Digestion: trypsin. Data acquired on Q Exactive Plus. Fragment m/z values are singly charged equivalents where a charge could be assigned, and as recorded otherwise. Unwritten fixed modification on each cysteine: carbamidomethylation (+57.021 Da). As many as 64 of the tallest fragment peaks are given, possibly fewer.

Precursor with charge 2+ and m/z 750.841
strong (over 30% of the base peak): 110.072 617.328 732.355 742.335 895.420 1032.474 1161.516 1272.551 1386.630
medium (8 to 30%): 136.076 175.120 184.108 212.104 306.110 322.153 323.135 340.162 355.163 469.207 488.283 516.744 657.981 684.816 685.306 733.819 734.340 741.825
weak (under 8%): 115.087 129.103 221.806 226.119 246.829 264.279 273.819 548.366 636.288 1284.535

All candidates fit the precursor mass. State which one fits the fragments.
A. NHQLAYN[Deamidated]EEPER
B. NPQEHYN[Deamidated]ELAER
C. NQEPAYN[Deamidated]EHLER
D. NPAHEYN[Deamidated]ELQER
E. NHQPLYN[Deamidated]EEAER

B, that is, NPQEHYN[Deamidated]ELAER. Count the b and y ions that match: 3 for A, 12 for B, 5 for C, 3 for D and 2 for E.

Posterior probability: 99%
Annotated peaks: {"imm(H)": 110.072, "imm(Y)": 136.076, "y1+": 175.120, "a2+": 184.108, "b2+": 212.104, "internal-PQ": 226.119, "b3-H2O+": 322.153, "b3-NH3+": 323.135, "b3+": 340.162, "internal-PQE": 355.163, "b4+": 469.207, "y4+": 488.283, "y8++": 516.744, "y5+": 617.328, "y10-H2O++": 636.288, "y11-H2O++": 684.816, "y11-NH3++": 685.306, "y6+": 732.355, "precursor-NH3++": 742.335, "y7+": 895.420, "y8+": 1032.474, "y9+": 1161.516, "y10-NH3+": 1272.551, "y11+": 1386.630}